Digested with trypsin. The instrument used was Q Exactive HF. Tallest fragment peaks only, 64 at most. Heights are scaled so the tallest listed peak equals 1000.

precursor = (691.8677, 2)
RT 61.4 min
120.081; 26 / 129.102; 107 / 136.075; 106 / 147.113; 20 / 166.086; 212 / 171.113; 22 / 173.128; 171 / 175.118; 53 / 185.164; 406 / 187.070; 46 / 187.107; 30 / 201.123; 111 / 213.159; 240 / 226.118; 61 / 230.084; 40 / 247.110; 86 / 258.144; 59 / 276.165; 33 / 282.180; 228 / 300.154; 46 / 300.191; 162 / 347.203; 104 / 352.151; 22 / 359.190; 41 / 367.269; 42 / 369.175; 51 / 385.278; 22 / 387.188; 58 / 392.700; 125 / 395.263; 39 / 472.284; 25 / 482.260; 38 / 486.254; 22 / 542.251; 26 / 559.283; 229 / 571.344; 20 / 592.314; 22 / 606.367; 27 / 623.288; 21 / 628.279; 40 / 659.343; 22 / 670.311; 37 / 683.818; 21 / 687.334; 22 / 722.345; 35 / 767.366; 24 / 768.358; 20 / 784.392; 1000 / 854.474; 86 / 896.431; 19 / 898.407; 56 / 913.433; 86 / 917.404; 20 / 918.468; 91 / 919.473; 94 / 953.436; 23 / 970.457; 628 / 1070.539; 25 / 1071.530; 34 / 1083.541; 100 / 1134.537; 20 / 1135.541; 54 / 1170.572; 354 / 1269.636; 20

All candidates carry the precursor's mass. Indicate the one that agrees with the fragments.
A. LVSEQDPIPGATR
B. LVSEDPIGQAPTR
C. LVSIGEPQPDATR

C: LVSIGEPQPDATR.

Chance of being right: 99%
Fragment matches: int(IG) at 171.113, int(SI-CO) at 173.128, y1 at 175.118, a2 at 185.164, int(GE) at 187.070, int(VS) at 187.107, int(SI) at 201.123, b2 at 213.159, int(PQ) at 226.118, int(SIG) at 258.144, y2 at 276.165, b3-H2O at 282.180, int(IGE) at 300.154, b3 at 300.191, y3 at 347.203, int(SIGE) at 387.188, y7^2 at 392.700, b4-H2O at 395.263, y5-NH3 at 542.251, y5 at 559.283, y6-NH3 at 670.311, y6 at 687.334, y7-NH3 at 767.366, y7 at 784.392, y8 at 913.433, y9-NH3 at 953.436, y9 at 970.457, y10 at 1083.541, y11 at 1170.572, y12 at 1269.636